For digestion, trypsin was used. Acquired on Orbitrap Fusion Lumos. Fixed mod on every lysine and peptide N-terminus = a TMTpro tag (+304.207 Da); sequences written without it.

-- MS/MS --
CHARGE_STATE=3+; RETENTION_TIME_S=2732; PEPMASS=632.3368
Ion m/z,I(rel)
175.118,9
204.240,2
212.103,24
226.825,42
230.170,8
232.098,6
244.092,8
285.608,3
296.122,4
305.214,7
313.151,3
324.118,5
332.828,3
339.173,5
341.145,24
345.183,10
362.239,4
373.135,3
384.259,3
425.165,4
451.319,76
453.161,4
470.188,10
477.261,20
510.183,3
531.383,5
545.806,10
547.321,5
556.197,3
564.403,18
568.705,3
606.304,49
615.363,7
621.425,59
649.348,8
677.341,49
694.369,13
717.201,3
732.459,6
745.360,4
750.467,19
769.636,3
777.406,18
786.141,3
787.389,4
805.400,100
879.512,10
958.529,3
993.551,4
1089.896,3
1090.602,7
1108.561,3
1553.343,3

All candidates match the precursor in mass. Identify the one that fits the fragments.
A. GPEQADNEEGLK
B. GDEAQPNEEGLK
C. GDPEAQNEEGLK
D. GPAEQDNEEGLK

Answer B: GDEAQPNEEGLK.

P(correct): 99%
Assignments: internal PN at 212.103; internal NE at 244.092; cleaved tag at 305.214; internal PNE at 341.145; b1 at 362.239; internal NEE at 373.135; y1 at 451.319; internal PNEE at 470.188; b2 at 477.261; y7^2 at 545.806; y2 at 564.403; b3 at 606.304; y3 at 621.425; a4 at 649.348; b4 at 677.341; y4-18 at 732.459; y4 at 750.467; a5 at 777.406; b5-18 at 787.389; b5 at 805.400; y5 at 879.512; y6 at 993.551; y7 at 1090.602